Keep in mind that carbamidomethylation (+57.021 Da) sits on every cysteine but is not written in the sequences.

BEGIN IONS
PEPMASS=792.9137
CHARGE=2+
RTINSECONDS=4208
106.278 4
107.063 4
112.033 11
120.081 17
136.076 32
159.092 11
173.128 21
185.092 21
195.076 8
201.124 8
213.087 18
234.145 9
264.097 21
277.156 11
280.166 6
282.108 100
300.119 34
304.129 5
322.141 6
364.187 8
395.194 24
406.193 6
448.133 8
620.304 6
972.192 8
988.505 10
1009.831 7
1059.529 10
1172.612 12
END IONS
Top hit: DPSILASYLYEVSK (90%)
Mods: none
Chemical formula: C73H113N15O24
Error: +2.9 ppm
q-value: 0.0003
From protein: Arginine--tRNA ligase (argS, S6A824)
Protein positions: 528-541
Observed mass: 1583.813 Da
Order not shown by the fragments: D1-P2, S7-V12, S13-K14
Ions assigned: 136.076 [imm. Y]; 173.128 [internal-SI-CO]; 185.092 [a2]; 195.076 [b2-H2O]; 201.124 [internal-SI]; 213.087 [b2]; 234.145 [y2]; 277.156 [internal-YL]; 282.108 [b3-H2O]; 300.119 [b3]; 304.129 [internal-ASY-H2O]; 322.141 [internal-ASY]; 364.187 [internal-SYL]; 395.194 [b4-H2O]; 988.505 [y8]; 1059.529 [y9]; 1172.612 [y10]

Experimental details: The proteins underwent trypsin digestion. Instrument: Q Exactive.